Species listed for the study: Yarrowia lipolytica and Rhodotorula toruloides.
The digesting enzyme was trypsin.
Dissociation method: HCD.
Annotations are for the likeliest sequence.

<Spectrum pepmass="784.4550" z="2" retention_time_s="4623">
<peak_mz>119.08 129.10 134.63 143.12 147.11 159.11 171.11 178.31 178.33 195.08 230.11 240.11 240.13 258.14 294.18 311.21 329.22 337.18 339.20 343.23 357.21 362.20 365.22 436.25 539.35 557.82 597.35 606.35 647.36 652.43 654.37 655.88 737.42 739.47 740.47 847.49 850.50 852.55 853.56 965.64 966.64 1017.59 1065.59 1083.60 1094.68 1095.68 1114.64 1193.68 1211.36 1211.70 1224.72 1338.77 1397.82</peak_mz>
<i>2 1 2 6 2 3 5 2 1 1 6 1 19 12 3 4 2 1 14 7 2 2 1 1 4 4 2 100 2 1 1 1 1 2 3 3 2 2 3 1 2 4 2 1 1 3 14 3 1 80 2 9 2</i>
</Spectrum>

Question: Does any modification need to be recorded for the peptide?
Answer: No modification to report.

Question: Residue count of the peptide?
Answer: Peptide length = 16 residues.

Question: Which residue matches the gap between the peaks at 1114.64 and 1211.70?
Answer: The distance between the peaks is 97.06, which fits the residue mass of proline (P), 97.05.

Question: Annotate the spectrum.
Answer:
y1-H2O 129.10
a2 143.12
y1 147.11
b2 171.11
b3-H2O 240.13
b3 258.14
VPP internal 294.18
a4 329.22
b4-H2O 339.20
b4 357.21
y3 362.20
PPGL internal 365.22
b5-H2O 436.25
y11(2+) 557.82
y12-H2O(2+) 597.35
y12(2+) 606.35
y6 647.36
y13(2+) 655.88
y8 847.49
y10 1017.59
y11 1114.64
y12-H2O 1193.68
y12 1211.70

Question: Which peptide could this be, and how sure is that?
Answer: GISVPPGLSITALSQK (confidence 99%)
Probably co-isolated: TQNEELLSLPVPVK (2+), giving b2 230.11, y3 343.23, y5 539.35, y6 652.43, y7 739.47, y8 852.55, y9 965.64, y10 1094.68